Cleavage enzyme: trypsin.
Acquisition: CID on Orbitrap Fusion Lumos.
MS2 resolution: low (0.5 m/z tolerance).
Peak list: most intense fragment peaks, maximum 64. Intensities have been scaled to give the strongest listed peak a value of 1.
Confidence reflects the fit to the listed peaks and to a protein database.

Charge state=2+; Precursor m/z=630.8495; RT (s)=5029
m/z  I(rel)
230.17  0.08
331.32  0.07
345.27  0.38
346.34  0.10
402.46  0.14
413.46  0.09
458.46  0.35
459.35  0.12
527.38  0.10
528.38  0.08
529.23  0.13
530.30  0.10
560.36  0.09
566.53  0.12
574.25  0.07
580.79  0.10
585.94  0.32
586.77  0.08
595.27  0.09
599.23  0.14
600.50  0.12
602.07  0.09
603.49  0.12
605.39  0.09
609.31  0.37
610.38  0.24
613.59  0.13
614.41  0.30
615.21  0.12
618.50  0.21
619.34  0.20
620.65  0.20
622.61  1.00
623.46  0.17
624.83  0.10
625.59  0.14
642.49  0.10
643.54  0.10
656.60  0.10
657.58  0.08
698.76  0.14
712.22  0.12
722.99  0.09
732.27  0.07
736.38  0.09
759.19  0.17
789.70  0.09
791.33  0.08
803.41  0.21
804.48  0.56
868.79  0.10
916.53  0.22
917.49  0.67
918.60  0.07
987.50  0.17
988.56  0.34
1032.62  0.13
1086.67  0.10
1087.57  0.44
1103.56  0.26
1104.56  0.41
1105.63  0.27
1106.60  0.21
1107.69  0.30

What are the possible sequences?
#1 [+229.1629]-DIANC[+57.0215]LAVR (confidence 99%)

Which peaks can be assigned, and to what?
345.27: y_3 or b_1; 402.46: y_7(2+); 458.46: y_4 or b_2; 529.23: b_3; 618.50: y_5; 732.27: y_6; 803.41: b_5 or y_7; 916.53: y_8 or b_6; 987.50: b_7; 1086.67: b_8

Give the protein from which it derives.
Sorting nexin-16 (SNX16, P57768), residues 200 to 208.

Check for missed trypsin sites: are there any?
It has none.

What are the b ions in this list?
b3, b7 and b8.